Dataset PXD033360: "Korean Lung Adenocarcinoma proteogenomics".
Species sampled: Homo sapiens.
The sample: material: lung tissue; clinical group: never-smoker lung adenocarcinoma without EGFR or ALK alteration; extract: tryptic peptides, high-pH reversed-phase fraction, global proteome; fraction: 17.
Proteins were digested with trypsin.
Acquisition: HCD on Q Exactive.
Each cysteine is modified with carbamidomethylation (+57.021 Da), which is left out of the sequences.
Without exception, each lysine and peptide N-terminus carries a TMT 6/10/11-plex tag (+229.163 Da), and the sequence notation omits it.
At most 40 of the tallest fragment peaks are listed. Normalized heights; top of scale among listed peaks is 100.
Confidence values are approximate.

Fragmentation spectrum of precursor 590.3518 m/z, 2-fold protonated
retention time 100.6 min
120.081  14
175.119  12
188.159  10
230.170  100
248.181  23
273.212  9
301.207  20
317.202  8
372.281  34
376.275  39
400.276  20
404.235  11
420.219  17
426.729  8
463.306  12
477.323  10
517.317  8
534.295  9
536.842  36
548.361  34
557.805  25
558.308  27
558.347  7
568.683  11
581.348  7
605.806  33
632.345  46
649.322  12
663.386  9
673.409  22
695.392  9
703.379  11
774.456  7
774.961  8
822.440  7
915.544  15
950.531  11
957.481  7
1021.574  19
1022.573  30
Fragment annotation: 376.275: y1+ +K; 477.323: y2+ +T; 548.361: y3+ +A; 663.386: y4+ +D; 317.202: b1+ +S; 404.235: b2+ +S; 517.317: b3+ +L; 632.345: b4+ +D; 703.379: b5+ +A; 581.348: precursor-H2O++; 230.170: tag ion
Rank 1: SSLDATK
Match confidence: 99%
Chemical formula: C45[13C]8H92N10[15N]2O17
Intensity explained: 37%
Backbone bonds with an ion: 6 of 6
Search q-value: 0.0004
From protein: Caspase recruitment domain-containing protein 11 (CARD11, Q9BXL7)
Observed mass: 1178.689 Da